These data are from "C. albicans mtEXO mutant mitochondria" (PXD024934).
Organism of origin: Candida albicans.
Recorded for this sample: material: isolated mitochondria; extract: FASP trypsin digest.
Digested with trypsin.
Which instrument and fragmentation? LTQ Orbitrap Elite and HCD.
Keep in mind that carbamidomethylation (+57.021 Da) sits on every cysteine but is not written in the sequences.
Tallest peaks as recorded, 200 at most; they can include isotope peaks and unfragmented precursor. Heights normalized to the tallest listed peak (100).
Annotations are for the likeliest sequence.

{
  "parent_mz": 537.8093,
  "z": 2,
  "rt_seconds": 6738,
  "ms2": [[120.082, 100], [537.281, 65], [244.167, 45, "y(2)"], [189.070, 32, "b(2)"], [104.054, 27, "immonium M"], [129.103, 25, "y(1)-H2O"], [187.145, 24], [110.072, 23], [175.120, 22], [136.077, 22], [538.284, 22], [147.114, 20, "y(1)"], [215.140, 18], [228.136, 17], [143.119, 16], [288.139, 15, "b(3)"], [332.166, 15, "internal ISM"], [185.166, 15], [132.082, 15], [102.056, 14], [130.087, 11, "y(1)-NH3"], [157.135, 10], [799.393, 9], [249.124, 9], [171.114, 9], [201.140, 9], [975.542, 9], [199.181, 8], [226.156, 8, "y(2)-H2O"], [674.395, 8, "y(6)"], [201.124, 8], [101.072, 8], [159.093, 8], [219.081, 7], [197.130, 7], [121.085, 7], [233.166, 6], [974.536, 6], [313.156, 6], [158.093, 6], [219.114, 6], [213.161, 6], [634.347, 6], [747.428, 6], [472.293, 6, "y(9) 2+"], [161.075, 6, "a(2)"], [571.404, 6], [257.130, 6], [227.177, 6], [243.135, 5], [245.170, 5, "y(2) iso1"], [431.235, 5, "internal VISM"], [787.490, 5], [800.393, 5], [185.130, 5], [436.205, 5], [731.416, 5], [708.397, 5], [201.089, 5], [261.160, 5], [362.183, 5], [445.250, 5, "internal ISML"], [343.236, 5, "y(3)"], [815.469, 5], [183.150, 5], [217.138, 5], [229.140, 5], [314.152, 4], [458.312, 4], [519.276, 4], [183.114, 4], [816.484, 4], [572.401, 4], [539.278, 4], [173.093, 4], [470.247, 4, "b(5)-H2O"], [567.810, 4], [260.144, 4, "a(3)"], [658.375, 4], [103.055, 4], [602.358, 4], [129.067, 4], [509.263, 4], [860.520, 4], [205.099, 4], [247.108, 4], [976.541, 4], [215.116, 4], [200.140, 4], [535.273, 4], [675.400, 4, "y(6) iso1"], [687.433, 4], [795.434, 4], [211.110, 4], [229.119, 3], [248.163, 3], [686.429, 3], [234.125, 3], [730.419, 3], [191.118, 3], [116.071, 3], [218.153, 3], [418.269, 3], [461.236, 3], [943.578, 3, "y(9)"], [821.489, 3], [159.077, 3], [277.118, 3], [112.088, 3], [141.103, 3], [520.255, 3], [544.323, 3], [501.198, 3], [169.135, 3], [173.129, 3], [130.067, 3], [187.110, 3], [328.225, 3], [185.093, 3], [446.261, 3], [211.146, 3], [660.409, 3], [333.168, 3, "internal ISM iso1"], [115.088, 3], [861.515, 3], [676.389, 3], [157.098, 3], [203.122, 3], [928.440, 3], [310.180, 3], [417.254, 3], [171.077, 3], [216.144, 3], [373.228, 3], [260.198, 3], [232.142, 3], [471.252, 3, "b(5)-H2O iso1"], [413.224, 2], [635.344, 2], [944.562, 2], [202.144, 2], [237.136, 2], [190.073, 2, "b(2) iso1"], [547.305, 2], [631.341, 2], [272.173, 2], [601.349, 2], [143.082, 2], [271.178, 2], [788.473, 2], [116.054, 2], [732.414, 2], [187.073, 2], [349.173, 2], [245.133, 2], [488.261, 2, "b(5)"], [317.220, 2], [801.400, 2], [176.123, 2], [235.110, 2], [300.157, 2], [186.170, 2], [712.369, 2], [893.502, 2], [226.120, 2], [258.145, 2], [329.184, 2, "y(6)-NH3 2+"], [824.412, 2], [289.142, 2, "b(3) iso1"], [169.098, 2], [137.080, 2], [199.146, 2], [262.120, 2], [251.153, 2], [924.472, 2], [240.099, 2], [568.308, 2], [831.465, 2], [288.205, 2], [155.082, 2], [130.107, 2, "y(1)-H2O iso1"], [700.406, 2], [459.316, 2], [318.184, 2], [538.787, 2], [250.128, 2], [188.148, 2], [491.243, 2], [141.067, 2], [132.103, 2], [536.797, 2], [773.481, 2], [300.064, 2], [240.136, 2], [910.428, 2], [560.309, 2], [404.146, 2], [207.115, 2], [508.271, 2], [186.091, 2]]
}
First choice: MGVISMLVPK
Probability correct: 99%
Elemental formula: C48H87N11O12S2
Calculated mass: 1073.5977 Da
Matched intensity: 22%
Protein: 5'-deoxynucleotidase (CAALFM_CR03020CA, Q5A1X9)
Protein's organism: Candida albicans
Residues whose order the peaks leave open: M6-L7